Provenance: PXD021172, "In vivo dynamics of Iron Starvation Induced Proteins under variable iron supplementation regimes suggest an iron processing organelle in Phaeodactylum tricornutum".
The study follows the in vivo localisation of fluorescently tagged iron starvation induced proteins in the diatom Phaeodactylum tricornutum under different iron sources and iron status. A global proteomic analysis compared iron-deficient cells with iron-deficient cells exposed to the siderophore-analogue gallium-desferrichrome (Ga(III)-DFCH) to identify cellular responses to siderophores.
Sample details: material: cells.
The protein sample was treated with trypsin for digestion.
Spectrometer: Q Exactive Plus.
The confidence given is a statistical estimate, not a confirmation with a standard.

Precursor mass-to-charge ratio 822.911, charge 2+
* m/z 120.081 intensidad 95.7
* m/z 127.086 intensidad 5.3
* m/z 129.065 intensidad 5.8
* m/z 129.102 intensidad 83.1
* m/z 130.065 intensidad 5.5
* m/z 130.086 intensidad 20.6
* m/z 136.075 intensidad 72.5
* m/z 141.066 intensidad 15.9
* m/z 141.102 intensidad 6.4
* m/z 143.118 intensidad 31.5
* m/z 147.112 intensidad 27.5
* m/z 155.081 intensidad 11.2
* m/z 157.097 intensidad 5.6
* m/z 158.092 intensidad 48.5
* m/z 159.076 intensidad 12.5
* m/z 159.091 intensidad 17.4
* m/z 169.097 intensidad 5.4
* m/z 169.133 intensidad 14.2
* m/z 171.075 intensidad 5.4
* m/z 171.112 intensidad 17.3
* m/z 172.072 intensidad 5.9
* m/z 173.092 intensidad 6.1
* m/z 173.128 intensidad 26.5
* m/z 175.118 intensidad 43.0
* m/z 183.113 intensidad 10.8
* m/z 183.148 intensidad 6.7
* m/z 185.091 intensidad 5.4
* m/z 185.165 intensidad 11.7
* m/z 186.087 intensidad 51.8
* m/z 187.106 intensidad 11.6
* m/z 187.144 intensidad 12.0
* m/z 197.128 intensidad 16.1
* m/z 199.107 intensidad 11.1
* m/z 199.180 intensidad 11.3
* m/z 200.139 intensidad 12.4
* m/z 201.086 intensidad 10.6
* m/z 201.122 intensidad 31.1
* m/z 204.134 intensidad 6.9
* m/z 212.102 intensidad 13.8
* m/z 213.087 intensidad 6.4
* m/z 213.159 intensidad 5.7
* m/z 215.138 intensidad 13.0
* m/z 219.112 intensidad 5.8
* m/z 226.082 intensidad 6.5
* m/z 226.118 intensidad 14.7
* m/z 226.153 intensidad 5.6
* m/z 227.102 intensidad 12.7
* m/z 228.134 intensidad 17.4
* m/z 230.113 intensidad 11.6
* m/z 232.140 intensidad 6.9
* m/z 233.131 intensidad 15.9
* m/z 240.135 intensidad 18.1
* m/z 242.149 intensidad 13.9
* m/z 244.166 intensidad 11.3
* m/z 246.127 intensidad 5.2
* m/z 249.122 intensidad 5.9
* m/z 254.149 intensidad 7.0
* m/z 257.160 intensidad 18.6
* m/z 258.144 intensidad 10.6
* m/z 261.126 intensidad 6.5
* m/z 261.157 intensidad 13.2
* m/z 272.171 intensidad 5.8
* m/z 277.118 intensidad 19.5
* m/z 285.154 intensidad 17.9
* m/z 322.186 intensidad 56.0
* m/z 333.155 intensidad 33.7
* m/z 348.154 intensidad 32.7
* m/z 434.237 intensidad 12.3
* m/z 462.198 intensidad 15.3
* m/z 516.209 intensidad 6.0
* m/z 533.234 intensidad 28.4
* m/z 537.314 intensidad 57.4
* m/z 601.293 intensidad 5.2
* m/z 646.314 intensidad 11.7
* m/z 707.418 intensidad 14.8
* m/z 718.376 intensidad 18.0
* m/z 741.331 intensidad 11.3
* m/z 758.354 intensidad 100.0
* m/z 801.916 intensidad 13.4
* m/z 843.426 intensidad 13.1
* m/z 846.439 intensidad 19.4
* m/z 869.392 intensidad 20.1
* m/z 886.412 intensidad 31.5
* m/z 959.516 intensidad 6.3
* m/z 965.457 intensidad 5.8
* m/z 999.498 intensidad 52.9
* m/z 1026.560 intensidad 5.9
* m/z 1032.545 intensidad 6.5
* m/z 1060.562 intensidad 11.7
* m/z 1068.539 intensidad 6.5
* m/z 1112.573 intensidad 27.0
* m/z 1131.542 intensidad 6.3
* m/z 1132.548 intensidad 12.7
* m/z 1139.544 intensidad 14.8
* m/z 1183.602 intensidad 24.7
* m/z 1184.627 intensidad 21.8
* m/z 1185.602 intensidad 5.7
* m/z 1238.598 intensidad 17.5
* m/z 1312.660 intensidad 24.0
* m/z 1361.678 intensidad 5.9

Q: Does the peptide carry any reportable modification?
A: Nope.

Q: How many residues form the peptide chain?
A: Length: 14 residues.

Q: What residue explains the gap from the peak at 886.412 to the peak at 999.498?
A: A residue mass of 113.084, that of leucine or isoleucine (L/I), matches the observed gap of 113.086.

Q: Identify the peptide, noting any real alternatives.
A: NAFEAILQPSHDFR (prob. 99%)

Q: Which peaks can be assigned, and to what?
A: 758.354 [y6] | 120.081 [Imm-F] | 322.186 [y2] | 999.498 [y8] | 186.087 [b2] | 158.092 [a2] | 175.118 [y1] | 333.155 [b3] | 348.154 [int(AFE)] | 886.412 [y7] | 533.234 [b5] | 1112.573 [y9] | 1312.660 [y11] | 869.392 [y7-NH3] | 462.198 [b4] | 646.314 [b6] | 741.331 [y6-NH3] | 516.209 [b5-NH3]

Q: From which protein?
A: Uncharacterized protein (PHATRDRAFT_48661, B7G814), residues 150 to 163.

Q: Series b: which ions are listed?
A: b2, b3, b4, b5 and b6.

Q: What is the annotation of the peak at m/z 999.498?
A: The peak at m/z 999.498 is y8: the last 8 residues (LQPSHDFR), charge 1+.

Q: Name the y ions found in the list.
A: y1, y2, y6, y7, y8, y9 and y11.